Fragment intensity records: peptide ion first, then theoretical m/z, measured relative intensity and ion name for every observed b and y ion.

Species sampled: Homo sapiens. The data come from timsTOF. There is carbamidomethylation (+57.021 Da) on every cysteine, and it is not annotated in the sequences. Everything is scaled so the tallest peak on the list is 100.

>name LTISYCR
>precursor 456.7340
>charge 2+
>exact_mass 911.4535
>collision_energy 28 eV
ProductMz    rel_int      Ion
215.1390     16.8         b2
335.1496     78.2         y2
585.2449     100.0        y4
698.3290     38.0         y5
799.3767     66.5         y6

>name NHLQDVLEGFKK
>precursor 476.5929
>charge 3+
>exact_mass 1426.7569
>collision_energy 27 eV
ProductMz    rel_int      Ion
252.1091     43.8         b2
275.2078     48.8         y2
361.2158     63.7         y6^2
365.1932     85.6         b3
410.7500     66.2         y7^2
422.2762     36.8         y3
479.2976     62.2         y4
493.2518     56.7         b4
503.7513     54.2         b9^2
608.2787     76.1         b5
608.3402     22.9         y5
707.3471     100.0        b6
721.4243     57.2         y6
820.4312     27.4         b7
820.4927     14.4         y7

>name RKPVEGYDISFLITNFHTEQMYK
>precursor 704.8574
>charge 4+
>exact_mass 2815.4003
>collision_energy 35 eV
ProductMz    rel_int      Ion
285.2033     13.3         b2
305.6872     10.0         b5^2
310.1761     11.2         y2
334.1979     8.5          b6^2
400.1864     7.9          y6^2
415.7296     12.6         b7^2
441.2166     9.8          y3
468.7158     10.4         y7^2
473.2431     100.0        b8^2
481.3245     16.0         b4
529.7851     18.7         b9^2
542.2501     5.9          y8^2
569.2752     10.1         y4
573.3011     31.5         b10^2
599.2715     11.0         y9^2
610.3671     13.9         b5
646.8353     22.4         b11^2
649.7953     23.0         y10^2
667.3886     10.6         b6
698.3178     9.9          y5
703.3774     11.5         b12^2
706.3373     13.4         y11^2
759.9194     7.5          b13^2
762.8794     32.6         y12^2
799.3655     4.6          y6
810.4432     13.1         b14^2
830.4519     13.3         b7
836.4136     15.0         y13^2
867.4647     10.6         b15^2
879.9296     22.2         y14^2
936.4244     7.2          y7
936.4717     8.2          y15^2
940.9989     8.9          b16^2
945.4789     18.7         b8
993.9851     17.2         y16^2
1009.5283    8.1          b17^2
1058.5629    12.1         b9
1075.5168    13.6         y17^2
1083.4928    7.6          y8
1104.0275    7.2          y18^2
1124.5735    6.5          b19^2
1145.5950    3.6          b10
1188.6028    8.6          b20^2
1197.5358    13.7         y9
1292.6633    8.7          b11
1298.5834    4.8          y10
1405.7474    3.9          b12
1411.6675    3.6          y11
1524.7516    4.7          y12

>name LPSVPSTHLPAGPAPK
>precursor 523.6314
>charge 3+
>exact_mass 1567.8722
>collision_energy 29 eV
ProductMz    rel_int      Ion
211.1441     38.2         b2
244.1656     29.1         y2
298.1761     18.2         b3
319.1870     49.3         y7^2
375.7291     36.2         y8^2
397.2445     14.2         b4
410.2216     56.4         b8^2
466.7636     11.2         b9^2
469.2769     31.8         y5
538.2984     29.1         y11^2
540.3140     19.3         y6
579.3193     80.1         b12^2
581.3293     22.0         b6
586.8248     100.0        y12^2
627.8457     29.7         b13^2
636.3589     43.9         y13^2
637.3668     98.3         y7
663.3643     45.3         b14^2
679.8750     27.4         y14^2
682.3770     20.9         b7
728.4014     16.9         y15^2
750.4509     35.1         y8
819.4359     26.7         b8
887.5098     20.3         y9
932.5200     30.1         b9
1172.6422    16.9         y12

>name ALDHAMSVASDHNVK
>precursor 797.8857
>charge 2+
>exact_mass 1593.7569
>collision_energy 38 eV
ProductMz    rel_int      Ion
360.2242     60.9         y3
437.2143     34.4         b4
497.2831     67.5         y4
508.2514     44.4         b5
639.2919     41.1         b6
699.3420     58.9         y6
726.3239     54.3         b7
770.3792     100.0        y7
825.3923     42.4         b8
869.4476     41.7         y8
896.4294     41.1         b9
956.4796     47.0         y9
1087.5200    32.4         y10
1098.4884    28.5         b11
1158.5571    49.0         y11
1235.5474    49.7         b12

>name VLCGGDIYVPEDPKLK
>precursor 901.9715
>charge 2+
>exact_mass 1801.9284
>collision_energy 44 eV
ProductMz    rel_int      Ion
213.1598     17.3         b2
373.1904     43.6         b3
430.2119     75.2         b4
485.3446     66.2         y4
487.2333     40.6         b5
600.3715     88.7         y5
602.2603     100.0        b6
715.3444     49.6         b7
826.4669     42.8         y7
878.4077     43.6         b8
925.5353     64.6         y8
977.4761     65.4         b9
1088.5986    25.6         y9
1201.6827    29.3         y10
1590.7832    43.6         y14

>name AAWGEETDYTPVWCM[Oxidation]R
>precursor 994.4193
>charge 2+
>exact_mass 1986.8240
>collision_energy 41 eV
ProductMz    rel_int      Ion
482.1850     51.6         y3
515.2249     65.4         b5
644.2675     56.2         b6
668.2643     100.0        y4
745.3151     60.1         b7
860.3421     67.3         b8
864.3855     70.6         y6
965.4332     23.5         y7
1023.4054    36.6         b9
1124.4531    37.9         b10
1128.4965    31.4         y8
1243.5234    83.0         y9
1320.5742    41.8         b12
1344.5712    21.6         y10
1506.6536    71.9         b13

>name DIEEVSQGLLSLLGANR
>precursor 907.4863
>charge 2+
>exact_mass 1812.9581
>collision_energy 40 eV
ProductMz    rel_int      Ion
289.1619     79.8         y2
358.1609     77.4         b3
360.1990     77.4         y3
417.2205     67.7         y4
487.2035     26.6         b4
530.3045     71.8         y5
586.2719     100.0        b5
643.3886     78.2         y6
673.3039     31.4         b6
730.4206     38.7         y7
801.3625     46.0         b7
843.5047     66.1         y8
858.3840     41.1         b8
956.5887     57.3         y9
971.4680     75.0         b9
1013.6102    32.3         y10
1141.6688    41.9         y11
1171.5841    49.2         b11
1228.7008    45.2         y12
1327.7692    44.4         y13
1397.7522    42.7         b13

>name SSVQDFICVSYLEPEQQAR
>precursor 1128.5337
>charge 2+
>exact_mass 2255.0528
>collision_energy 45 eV
ProductMz    rel_int      Ion
374.2146     18.4         y3
402.1983     14.9         b4
502.2732     15.3         y4
517.2253     10.3         b5
631.3158     18.8         y5
664.2937     14.9         b6
728.3686     100.0        y6
777.3777     23.6         b7
857.4112     32.0         y7
937.4084     16.0         b8
970.4952     16.6         y8
1036.4768    30.2         b9
1123.5088    7.2          b10
1133.5586    16.4         y9
1220.5906    11.4         y10
1319.6591    15.1         y11
1399.6562    21.9         b12
1479.6897    22.1         y12
1528.6989    6.1          b13

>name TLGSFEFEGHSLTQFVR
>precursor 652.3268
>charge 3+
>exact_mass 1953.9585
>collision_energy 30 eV
ProductMz    rel_int      Ion
137.5973     19.8         y2^2
272.1605     58.5         b3
359.1925     64.0         b4
587.3042     86.5         y10^2
650.3621     31.5         y5
660.8384     71.2         y11^2
725.3597     100.0        y12^2
763.4461     56.7         y6
798.8939     43.2         y13^2
842.4099     90.1         y14^2
850.4781     36.0         y7
870.9207     67.6         y15^2
1044.5585    77.5         y9
1173.6011    26.1         y10